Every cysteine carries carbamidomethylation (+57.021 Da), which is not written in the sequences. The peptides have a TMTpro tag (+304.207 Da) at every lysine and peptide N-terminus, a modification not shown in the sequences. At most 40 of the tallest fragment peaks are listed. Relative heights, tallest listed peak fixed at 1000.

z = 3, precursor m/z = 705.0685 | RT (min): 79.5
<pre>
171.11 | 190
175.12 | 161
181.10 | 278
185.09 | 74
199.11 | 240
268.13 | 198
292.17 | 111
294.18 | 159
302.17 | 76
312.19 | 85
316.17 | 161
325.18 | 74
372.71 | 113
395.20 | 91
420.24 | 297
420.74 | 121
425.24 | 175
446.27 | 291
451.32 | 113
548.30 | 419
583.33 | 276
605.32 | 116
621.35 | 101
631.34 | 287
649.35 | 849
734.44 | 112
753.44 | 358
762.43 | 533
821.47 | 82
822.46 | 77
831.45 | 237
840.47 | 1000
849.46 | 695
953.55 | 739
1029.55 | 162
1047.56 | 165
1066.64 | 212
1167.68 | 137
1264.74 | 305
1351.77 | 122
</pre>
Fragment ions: 840.47 [y8] | 649.35 [b3] | 953.55 [y9] | 849.46 [b5] | 762.43 [b4] | 548.30 [b2] | 753.44 [y7] | 1264.74 [y12] | 420.24 [b1] | 446.27 [y4] | 631.34 [b3-H2O] | 181.10 [PT-H2O internal] | 583.33 [y5] | 199.11 [PT internal] | 831.45 [b5-H2O] | 1066.64 [y10] | 171.11 [GL internal] | 1047.56 [b7] | 1029.55 [b7-H2O] | 175.12 [y1] | 294.18 [PTI-H2O internal] | 1167.68 [y11] | 1351.77 [y13] | 420.74 [y8²⁺] | 734.44 [a4] | 292.17 [y5²⁺] | 621.35 [a3] | 395.20 [SGLH internal] | 312.19 [PTI internal] | 821.47 [a5] | 822.46 [y8-H2O] | 185.09 [SP internal]
Top candidate: DQTLSPTIISGLHSIAR
Probability correct: 0.99
Modifications: only the fixed ones
Chemical formula: C86[13C]7H158N24[15N]2O29
Calculated mass: 2112.1864 Da
Mass error: -1.3 ppm
Cleavages seen: 13 of 16
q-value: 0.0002
Taxon: Rattus norvegicus
Precursor neutral mass: 2112.184 Da

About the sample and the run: Sample from Rattus norvegicus. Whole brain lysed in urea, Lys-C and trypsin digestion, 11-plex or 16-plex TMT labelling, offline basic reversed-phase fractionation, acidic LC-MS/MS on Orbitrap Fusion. Experimental condition: material: whole brain. The proteins had been digested by trypsin. The instrument in this experiment was Orbitrap Fusion; ions were fragmented by HCD.